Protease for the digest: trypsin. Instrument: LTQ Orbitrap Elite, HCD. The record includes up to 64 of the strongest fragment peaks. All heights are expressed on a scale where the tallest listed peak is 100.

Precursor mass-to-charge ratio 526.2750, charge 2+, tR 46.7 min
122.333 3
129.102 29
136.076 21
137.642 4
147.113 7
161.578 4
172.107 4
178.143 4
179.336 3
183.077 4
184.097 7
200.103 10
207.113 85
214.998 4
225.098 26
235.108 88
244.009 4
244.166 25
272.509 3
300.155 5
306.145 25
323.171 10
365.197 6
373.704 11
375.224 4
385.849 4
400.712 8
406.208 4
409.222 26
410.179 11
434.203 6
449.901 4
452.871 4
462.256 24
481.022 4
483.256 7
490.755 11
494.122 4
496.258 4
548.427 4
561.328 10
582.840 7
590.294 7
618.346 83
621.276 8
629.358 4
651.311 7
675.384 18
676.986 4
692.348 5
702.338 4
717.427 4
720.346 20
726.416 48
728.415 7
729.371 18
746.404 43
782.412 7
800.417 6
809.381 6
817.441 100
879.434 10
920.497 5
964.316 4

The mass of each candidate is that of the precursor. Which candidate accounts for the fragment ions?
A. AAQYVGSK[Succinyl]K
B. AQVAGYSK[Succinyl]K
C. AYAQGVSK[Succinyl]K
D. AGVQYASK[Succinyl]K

Option C: AYAQGVSK[Succinyl]K.

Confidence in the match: 98%
Peak labels:
| m/z | ion |
|---|---|
| 147.113 | y1 +K |
| 375.224 | y2 +K[Succinyl] |
| 462.256 | y3 +S |
| 561.328 | y4 +V |
| 618.346 | y5 +G |
| 746.404 | y6 +Q |
| 373.704 | y6²⁺ |
| 817.441 | y7 +A |
| 409.222 | y7²⁺ |
| 490.755 | y8²⁺ +Y |
| 235.108 | b2 +AY |
| 306.145 | b3 +A |
| 434.203 | b4 +Q |
| 590.294 | b6 +GV |
| 129.102 | y1-H2O |
| 729.371 | y6-NH3 |
| 800.417 | y7-NH3 |
| 400.712 | y7-NH3²⁺ |
| 207.113 | a2 |
| 406.208 | a4 |
| 172.107 | int AQ-CO |
| 200.103 | int AQ |
| 136.076 | imm Y |
Probably co-isolated: SHGGAPNVKPGQSLPK [z=3] - b2 225.098, y2 244.166, b5 410.179, b7 621.276, y6 629.358, b8 720.346, y7 726.416